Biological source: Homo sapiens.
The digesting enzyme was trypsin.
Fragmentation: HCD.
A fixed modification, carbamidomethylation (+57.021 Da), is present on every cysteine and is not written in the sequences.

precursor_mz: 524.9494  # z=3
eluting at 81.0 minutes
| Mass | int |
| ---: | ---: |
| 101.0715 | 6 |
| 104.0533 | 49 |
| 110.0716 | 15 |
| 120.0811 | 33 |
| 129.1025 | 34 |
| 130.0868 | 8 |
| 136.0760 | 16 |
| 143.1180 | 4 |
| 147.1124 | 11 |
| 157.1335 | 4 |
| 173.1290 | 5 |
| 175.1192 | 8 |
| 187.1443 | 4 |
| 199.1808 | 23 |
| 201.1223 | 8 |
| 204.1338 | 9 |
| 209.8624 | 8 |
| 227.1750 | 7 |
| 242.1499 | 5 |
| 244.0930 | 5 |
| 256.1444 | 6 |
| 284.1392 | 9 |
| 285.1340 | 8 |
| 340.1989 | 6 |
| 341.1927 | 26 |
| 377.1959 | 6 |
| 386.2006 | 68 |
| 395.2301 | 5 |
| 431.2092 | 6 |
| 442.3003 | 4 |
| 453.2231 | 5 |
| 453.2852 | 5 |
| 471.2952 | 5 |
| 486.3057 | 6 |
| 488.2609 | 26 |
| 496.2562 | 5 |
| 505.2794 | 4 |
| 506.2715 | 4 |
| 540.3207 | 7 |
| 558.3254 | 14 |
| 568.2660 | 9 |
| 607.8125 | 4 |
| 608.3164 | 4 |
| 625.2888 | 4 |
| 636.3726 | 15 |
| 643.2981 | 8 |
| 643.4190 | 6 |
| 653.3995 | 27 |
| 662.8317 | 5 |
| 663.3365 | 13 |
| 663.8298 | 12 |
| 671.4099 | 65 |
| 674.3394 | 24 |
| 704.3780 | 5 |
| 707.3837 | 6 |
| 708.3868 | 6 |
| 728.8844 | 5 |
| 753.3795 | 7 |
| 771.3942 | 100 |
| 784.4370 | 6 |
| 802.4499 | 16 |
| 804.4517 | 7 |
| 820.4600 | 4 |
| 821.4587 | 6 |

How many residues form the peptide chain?
The peptide has 14 residues.

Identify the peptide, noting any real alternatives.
{"AGTKLSLMPWFHGK": "99%"}

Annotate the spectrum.
101.0715 -> a2 | 104.0533 -> imm. M | 110.0716 -> imm. H | 120.0811 -> imm. F | 129.1025 -> y1-H2O | 130.0868 -> y1-NH3 | 147.1124 -> y1 | 173.1290 -> int. LS-CO | 201.1223 -> int. LS | 204.1338 -> y2 | 256.1444 -> int. PW-CO | 284.1392 -> int. PW | 285.1340 -> int. FH | 340.1989 -> b4-H2O | 341.1927 -> y3 | 386.2006 -> y6²⁺ | 431.2092 -> int. PWF | 442.3003 -> int. KLSL | 453.2852 -> b5-H2O | 471.2952 -> b5 | 488.2609 -> y4 | 540.3207 -> b6-H2O | 558.3254 -> b6 | 568.2660 -> int. PWFH | 608.3164 -> y10²⁺ | 625.2888 -> int. PWFHG | 653.3995 -> b7-H2O | 671.4099 -> b7 | 674.3394 -> y5 | 771.3942 -> y6 | 784.4370 -> b8-H2O | 802.4499 -> b8

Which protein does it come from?
Tyrosine-protein kinase CSK (CSK, P41240), residues 73 to 86.